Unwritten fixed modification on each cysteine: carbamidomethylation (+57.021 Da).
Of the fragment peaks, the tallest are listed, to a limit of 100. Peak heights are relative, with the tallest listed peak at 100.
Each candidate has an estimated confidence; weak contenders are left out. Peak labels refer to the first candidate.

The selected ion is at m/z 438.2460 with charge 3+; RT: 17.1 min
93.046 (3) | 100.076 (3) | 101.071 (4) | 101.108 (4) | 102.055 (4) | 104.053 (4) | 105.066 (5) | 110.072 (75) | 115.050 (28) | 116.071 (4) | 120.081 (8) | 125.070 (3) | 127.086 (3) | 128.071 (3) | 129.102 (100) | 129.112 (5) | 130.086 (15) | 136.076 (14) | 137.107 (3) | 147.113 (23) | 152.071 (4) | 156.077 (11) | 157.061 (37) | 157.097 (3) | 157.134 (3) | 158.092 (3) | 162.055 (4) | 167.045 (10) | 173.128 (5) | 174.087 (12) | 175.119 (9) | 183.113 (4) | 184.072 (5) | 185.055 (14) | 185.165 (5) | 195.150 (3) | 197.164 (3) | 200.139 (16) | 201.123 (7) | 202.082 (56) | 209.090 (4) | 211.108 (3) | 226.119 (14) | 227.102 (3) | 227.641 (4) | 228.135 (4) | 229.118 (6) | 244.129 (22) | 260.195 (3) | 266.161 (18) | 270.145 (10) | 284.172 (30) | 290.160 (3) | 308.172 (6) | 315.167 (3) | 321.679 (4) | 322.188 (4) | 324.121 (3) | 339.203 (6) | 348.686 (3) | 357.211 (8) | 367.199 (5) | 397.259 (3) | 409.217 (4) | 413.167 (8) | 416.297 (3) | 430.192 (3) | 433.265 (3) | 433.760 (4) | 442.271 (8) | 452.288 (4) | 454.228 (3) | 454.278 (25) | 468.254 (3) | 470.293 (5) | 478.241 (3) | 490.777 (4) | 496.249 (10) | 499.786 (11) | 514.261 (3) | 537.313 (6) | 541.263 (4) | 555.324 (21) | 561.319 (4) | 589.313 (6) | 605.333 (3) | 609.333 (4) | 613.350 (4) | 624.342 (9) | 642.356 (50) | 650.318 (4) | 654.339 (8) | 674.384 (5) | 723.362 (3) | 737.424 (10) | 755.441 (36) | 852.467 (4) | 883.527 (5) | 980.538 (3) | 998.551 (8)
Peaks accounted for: y1 +K (147.113) | y2 +H (284.172) | y3 +L (397.259) | y4 +G (454.278) | y4^2 (227.641) | y5 +T (555.324) | y6 +S (642.356) | y6^2 (321.679) | y7 +L (755.441) | y8 +K (883.527) | y8^2 (442.271) | y9 +D (998.551) | y9^2 (499.786) | y11^2 +NI (613.350) | b2 +SN (202.082) | b3 +I (315.167) | b4 +D (430.192) | y1-18 (129.102) | y1-17 (130.086) | y2-18 (266.161) | y5-18 (537.313) | y6-18 (624.342) | y7-18 (737.424) | y8-18^2 (433.265) | y8-17^2 (433.760) | y9-18 (980.538) | y9-18^2 (490.777) | b2-18 (184.072) | b2-17 (185.055) | b4-17 (413.167) | b5-17 (541.263) | b6-17 (654.339) | a2 (174.087) | internal LS-28 (173.128) | internal LS-18 (183.113) | internal NI-28 (200.139) | internal LS (201.123) | internal NI (228.135) | internal ID (229.118) | internal DK (244.129) | internal GLH (308.172) | internal IDK (357.211) | internal TGLH (409.217) | immonium K (101.108) | immonium H (110.072)
Ranking: {"SNIDKLSTGLHK": "confident"}
Elemental formula: C56H97N17O19
Calculated mass: 1311.7147 Da
Intensity explained: 68%
Bond coverage: 11 of 11
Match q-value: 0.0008
Species: Pseudoramibacter alactolyticus
Measured neutral mass: 1311.716 Da

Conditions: Species listed for the study: Anaerostipes caccae and Pseudoramibacter alactolyticus. Recorded for this sample: material: cells; time: mid-exponential phase. Digestion was done with trypsin. Fragmentation: HCD; instrument: Q Exactive.